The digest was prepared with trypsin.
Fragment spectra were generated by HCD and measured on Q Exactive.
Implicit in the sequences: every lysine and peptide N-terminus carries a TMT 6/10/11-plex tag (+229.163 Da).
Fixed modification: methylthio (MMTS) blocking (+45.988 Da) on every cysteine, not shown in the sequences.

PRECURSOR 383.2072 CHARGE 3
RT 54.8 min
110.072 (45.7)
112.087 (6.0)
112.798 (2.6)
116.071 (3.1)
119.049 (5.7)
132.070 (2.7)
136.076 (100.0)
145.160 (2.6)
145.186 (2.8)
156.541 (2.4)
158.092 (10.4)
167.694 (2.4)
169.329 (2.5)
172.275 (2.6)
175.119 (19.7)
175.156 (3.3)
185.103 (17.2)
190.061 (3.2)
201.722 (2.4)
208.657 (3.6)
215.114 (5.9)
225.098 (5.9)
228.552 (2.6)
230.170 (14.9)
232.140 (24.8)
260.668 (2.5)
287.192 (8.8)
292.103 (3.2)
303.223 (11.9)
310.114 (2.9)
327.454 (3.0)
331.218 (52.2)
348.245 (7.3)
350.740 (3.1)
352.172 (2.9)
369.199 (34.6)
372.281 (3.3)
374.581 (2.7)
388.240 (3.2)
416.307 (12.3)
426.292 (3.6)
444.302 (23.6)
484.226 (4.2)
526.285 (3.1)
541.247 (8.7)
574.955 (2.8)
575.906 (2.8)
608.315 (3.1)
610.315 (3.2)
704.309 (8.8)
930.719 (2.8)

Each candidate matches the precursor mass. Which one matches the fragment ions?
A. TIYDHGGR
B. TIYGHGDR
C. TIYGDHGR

The answer is C. Ion matches (b and y): 6 for A, 6 for B and 9 for C.

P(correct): 99%
Annotated peaks: imm(Y) (136.076), b(1) (331.218), imm(H) (110.072), y(3) (369.199), y(2) (232.140), b(2) (444.302), y(1) (175.119), y(3)++ (185.103), intact tag (230.170), a(2) (416.307), a(1) (303.223), y(1)-NH3 (158.092), y(6) (704.309), y(5) (541.247), imm(R-NH3) (112.087), y(2)-NH3 (215.114), y(4) (484.226), b(2)-H2O (426.292), GDH internal (310.114), y(3)-NH3 (352.172)